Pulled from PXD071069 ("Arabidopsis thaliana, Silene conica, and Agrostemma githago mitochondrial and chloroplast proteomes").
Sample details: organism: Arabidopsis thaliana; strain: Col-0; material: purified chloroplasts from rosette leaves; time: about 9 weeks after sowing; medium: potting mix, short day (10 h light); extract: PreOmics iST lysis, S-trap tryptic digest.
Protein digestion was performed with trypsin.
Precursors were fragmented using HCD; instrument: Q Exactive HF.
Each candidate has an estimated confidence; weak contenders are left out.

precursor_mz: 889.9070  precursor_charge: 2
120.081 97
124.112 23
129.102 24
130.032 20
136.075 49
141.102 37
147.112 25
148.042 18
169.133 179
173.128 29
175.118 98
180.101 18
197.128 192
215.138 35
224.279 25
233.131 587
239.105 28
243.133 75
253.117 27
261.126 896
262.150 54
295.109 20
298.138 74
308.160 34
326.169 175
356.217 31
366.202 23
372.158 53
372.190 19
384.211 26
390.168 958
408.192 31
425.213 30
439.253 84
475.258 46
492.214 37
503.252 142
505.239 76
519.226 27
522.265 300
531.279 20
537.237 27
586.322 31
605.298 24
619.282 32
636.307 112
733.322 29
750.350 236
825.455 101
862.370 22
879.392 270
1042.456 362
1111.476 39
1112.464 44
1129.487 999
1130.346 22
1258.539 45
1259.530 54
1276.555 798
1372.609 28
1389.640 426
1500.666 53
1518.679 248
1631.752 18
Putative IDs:
  M(ox)LELFSYENNPYSR (almost certain, 99%)
Molecular formula: C79H115N19O26S
Calculated mass: 1777.7981 Da
Precursor mass error: +0.7 ppm
Share of listed intensity explained: 89%
Backbone bonds with an ion: 13 of 13
Matched peaks: 175.118 = y1, 262.150 = y2, 425.213 = y3, 522.265 = y4, 636.307 = y5, 750.350 = y6, 879.392 = y7, 1042.456 = y8, 1129.487 = y9, 1276.555 = y10, 1389.640 = y11, 1518.679 = y12, 1631.752 = y13, 261.126 = b2, 390.168 = b3, 503.252 = b4, 505.239 = y4-17, 619.282 = y5-17, 733.322 = y6-17, 862.370 = y7-17, 1111.476 = y9-18, 1112.464 = y9-17, 1258.539 = y10-18, 1259.530 = y10-17, 1372.609 = y11-17, 1500.666 = y12-18, 197.128 = b2-64, 326.169 = b3-64, 372.158 = b3-18, 439.253 = b4-64, 586.322 = b5-64, 233.131 = a2, 475.258 = a4, 215.138 = int LE-28, 243.133 = int LE, 356.217 = int LEL, 120.081 = immonium F, 136.075 = immonium Y